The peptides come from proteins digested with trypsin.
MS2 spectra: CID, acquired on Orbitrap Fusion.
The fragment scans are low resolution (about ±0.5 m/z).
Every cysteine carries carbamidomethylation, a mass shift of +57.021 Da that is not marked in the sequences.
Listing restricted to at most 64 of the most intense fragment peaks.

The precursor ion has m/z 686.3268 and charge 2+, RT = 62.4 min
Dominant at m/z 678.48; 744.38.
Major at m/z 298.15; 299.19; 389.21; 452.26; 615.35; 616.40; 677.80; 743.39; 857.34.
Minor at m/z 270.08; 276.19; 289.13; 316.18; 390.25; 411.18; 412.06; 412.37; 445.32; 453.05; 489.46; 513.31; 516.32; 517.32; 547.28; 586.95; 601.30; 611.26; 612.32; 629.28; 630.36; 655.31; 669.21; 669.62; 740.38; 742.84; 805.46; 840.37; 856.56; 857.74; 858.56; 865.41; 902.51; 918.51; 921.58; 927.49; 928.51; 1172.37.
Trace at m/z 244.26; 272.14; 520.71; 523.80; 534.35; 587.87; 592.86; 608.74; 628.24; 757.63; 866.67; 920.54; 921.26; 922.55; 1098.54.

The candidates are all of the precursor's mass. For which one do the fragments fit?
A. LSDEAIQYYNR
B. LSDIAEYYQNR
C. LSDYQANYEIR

A, peptide LSDEAIQYYNR. Matched b and y ions: 12 for A, 4 for B and 2 for C.

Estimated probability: 0.99
Interpreted peaks:
| m/z | ion |
|---|---|
| 272.14 | y2-NH3 |
| 289.13 | y2 |
| 298.15 | b3-H2O |
| 316.18 | b3 |
| 445.32 | b4 |
| 452.26 | y3 |
| 516.32 | b5 |
| 611.26 | b6-H2O |
| 615.35 | y4 |
| 629.28 | b6 |
| 677.80 | p-H2O++ |
| 740.38 | b7-NH3 |
| 743.39 | y5 |
| 856.56 | y6 |
| 902.51 | b8-H2O |
| 920.54 | b8 |
| 927.49 | y7 |